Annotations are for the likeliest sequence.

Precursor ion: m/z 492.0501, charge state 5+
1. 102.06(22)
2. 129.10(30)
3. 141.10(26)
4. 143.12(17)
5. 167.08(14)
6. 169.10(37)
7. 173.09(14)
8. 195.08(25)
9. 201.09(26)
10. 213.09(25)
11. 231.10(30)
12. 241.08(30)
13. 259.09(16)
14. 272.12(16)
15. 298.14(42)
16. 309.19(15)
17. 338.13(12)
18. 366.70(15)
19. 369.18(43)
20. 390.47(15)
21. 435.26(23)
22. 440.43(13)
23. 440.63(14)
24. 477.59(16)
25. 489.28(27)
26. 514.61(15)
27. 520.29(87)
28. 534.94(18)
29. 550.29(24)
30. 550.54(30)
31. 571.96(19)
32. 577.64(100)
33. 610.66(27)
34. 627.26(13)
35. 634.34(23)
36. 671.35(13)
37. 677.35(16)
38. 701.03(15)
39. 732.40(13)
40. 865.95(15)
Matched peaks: a1 = 102.06 | y1-H2O = 129.10 | internal PA-CO = 141.10 | internal PA = 169.10 | internal AE-CO = 173.09 | internal AE = 201.09 | a2 = 231.10 | b2-H2O = 241.08 | b2 = 259.09 | internal AEA = 272.12 | internal EPA = 298.14 | y5++ = 309.19 | b3-H2O = 338.13 | y6++ = 366.70 | internal PAEA = 369.18 | y19^5 = 440.43 | y19^5 iso1 = 440.63 | y4 = 489.28 | y12+++ = 520.29 | y14+++ = 577.64 | y15+++ = 610.66 | b6 = 627.26 | y16+++ = 634.34 | y17+++ = 677.35 | y18+++ = 701.03 | y6 = 732.40 | y14++ = 865.95
Peptide: EEPAEAVGDWRKNIEDKADRK
Probability correct: 0.99
Mods: none
Formula: C104H166N32O37
Monoisotopic mass: 2455.2092 Da
Protein match: Troponin I (B9VJM2)

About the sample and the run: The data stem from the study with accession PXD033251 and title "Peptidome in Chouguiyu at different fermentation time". In terms of species, the sample is from Siniperca chuatsi. Sample conditions: material: fermented fish (Chouguiyu); treatment: spontaneous fermentation; time: 8 days fermentation; extract: peptide extract (0.01 M HCl, ethanol deproteinised). Enzyme field: none; sample not digested. Acquisition details: instrument Q Exactive HF, fragmentation HCD.